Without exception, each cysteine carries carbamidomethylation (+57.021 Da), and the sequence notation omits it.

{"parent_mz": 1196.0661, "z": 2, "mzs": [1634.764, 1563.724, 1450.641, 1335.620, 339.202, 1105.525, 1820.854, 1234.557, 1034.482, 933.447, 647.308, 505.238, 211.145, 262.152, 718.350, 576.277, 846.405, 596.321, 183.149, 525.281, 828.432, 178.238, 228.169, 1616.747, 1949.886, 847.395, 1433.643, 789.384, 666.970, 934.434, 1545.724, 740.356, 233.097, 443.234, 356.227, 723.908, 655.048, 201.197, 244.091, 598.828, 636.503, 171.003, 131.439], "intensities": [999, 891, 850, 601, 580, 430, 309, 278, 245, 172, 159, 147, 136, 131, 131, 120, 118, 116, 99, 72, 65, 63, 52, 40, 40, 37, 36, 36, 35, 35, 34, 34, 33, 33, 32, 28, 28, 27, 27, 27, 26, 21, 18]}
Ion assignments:
m/z 262.152: y(2)
m/z 505.238: y(5)
m/z 576.277: y(6)
m/z 647.308: y(7)
m/z 718.350: y(8)
m/z 789.384: y(9)
m/z 846.405: y(10)
m/z 933.447: y(11)
m/z 1034.482: y(12)
m/z 1105.525: y(13)
m/z 1234.557: y(14)
m/z 1335.620: y(15)
m/z 1450.641: y(16)
m/z 1563.724: y(17)
m/z 1634.764: y(18)
m/z 1820.854: y(19)
m/z 233.097: b(2)
m/z 443.234: b(4)
m/z 1545.724: b(14)
m/z 1616.747: y(18)-H2O
m/z 740.356: b(6)-NH3
m/z 183.149: int PL-CO
m/z 211.145: int PL
m/z 244.091: int GGE
m/z 339.202: int PLQ
m/z 525.281: int PLQW
m/z 596.321: int PLQWA
Likeliest peptide: TMPLQWALDTEATSGAAAAGGESR - 0.99
Mods: none; Formula: C100H159N29O37S; Precursor mass error: +0.2 ppm; Explained intensity: 92%; Bond coverage: 18 of 23; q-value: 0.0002; From protein: PH and SEC7 domain-containing protein 1 (LOC113500805, A0A7E5WA32); Position in protein: 716-739; Observed mass: 2390.118 Da; Residues whose order the peaks leave open: T1-M2, P3-L4, G20-E22, S23-R24

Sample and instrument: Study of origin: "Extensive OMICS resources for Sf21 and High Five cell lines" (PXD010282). Species listed for the study: Spodoptera frugiperda and Trichoplusia ni. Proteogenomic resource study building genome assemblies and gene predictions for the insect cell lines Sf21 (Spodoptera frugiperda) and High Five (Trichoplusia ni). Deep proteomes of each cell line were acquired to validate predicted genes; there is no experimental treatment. The sample: strain: High Five; material: cells; extract: tryptic peptides, high pH reversed-phase prefractionated; method: MaxQuant Andromeda peak list, HCD FTMS. Protease for the digest: trypsin. Charge deconvolution was applied to those fragments whose charge was readable.